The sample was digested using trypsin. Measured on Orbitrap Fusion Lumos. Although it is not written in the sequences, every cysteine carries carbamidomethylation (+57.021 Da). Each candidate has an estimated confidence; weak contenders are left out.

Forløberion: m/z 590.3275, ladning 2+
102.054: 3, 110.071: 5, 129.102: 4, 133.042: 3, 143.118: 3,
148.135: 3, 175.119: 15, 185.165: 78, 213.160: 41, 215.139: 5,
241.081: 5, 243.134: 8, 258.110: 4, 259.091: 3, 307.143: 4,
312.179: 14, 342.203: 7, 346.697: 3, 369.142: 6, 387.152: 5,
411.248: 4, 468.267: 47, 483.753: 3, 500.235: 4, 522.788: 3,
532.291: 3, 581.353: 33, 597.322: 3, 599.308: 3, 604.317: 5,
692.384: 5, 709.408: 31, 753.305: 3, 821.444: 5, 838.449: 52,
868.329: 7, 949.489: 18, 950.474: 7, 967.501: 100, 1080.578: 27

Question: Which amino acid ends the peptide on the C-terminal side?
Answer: R (arginine).

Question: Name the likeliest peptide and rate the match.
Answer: VLEEQIGVHR (firm, 99%)

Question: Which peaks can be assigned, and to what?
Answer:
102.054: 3 Imm-E, 110.071: 5 Imm-H, 129.102: 4 n/a, 133.042: 3 n/a, 143.118: 3 n/a,
148.135: 3 n/a, 175.119: 15 y1, 185.165: 78 a2, 213.160: 41 b2, 215.139: 5 int(LE-CO),
241.081: 5 int(EE-H2O), 243.134: 8 int(LE), 258.110: 4 int(EQ), 259.091: 3 int(EE), 307.143: 4 n/a,
312.179: 14 y2, 342.203: 7 b3, 346.697: 3 y6-NH3(2+), 369.142: 6 int(EEQ-H2O), 387.152: 5 int(EEQ),
411.248: 4 y3, 468.267: 47 y4, 483.753: 3 n/a, 500.235: 4 int(LEEQ), 522.788: 3 n/a,
532.291: 3 n/a, 581.353: 33 y5, 597.322: 3 n/a, 599.308: 3 b5, 604.317: 5 n/a,
692.384: 5 y6-NH3, 709.408: 31 y6, 753.305: 3 n/a, 821.444: 5 n/a, 838.449: 52 y7,
868.329: 7 n/a, 949.489: 18 y8-H2O, 950.474: 7 y8-NH3, 967.501: 100 y8, 1080.578: 27 y9

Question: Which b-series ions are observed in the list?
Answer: b2, b3 and b5.

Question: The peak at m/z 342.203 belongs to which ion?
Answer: Peak m/z 342.203 -> b3: the first 3 residues (VLE), charge 1+.

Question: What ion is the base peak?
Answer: m/z 967.501 is due to y8, that is, the last 8 residues (EEQIGVHR), charge 1+.

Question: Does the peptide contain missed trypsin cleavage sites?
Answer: No.